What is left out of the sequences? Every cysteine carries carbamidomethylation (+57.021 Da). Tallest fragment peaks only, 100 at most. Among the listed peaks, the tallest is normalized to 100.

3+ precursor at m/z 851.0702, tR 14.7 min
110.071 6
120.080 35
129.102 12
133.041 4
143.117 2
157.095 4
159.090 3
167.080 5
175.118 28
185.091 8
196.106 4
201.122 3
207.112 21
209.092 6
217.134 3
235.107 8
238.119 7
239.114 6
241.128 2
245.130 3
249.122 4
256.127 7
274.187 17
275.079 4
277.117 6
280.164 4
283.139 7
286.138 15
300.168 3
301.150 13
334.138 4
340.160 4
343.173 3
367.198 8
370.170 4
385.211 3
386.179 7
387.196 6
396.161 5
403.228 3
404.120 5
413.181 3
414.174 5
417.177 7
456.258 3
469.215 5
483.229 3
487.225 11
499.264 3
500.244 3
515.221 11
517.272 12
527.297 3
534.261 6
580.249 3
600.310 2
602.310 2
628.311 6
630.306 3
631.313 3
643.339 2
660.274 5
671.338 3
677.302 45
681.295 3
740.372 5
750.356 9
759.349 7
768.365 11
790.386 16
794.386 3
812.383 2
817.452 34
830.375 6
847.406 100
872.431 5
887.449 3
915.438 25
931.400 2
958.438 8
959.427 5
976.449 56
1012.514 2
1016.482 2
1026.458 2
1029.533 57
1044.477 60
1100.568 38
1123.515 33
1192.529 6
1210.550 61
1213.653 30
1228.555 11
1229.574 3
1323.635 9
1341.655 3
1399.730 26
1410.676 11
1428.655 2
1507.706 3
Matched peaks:
175.118: y1 +R
274.187: y2 +V
403.228: y3 +E
517.272: y4 +N
677.302: y5 +C
790.386: y6 +L
847.406: y7 +G
976.449: y8 +E
1123.515: y9 +F
1210.550: y10 +S
1323.635: y11 +I
1410.676: y12 +S
1507.706: y13 +P
286.138: b3 +GDI
417.177: b4 +M
631.313: b6 +IT
768.365: b7 +H
915.438: b8 +F
1044.477: b9 +E
1228.555: b11 +PS
1341.655: b12 +I
499.264: y4-H2O
500.244: y4-NH3
660.274: y5-NH3
830.375: y7-NH3
958.438: y8-H2O
959.427: y8-NH3
1192.529: y10-H2O
750.356: b7-H2O
1026.458: b9-H2O
740.372: a7
1016.482: a9
157.095: internal-PS-CO
167.080: internal-PS-H2O
185.091: internal-PS
201.122: internal-SI
207.112: internal-SF-CO
217.134: internal-IM-CO
235.107: internal-SF
239.114: internal-TH
245.130: internal-IM
249.122: internal-FE-CO
275.079: internal-CN
277.117: internal-FE
334.138: internal-FEG
386.179: internal-THF
404.120: internal-CNE
414.174: internal-HFE
515.221: internal-THFE
110.071: immonium H
120.080: immonium F
133.041: immonium C(cam)
Candidates, best first:
#1 GDIMITHFEPSISFEGLCNEVR (99%)
Theoretical neutral mass: 2550.1883 Da | Mass error: +0.2 ppm | Cleavages seen: 18 of 21 | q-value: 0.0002 | Observed mass: 2550.189 Da | Stretches of unproven order: G1-I3, I5-T6

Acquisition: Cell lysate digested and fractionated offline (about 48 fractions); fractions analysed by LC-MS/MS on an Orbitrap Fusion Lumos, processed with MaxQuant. The enzyme used for digestion was trypsin. Mass spectrometer: Orbitrap Fusion Lumos.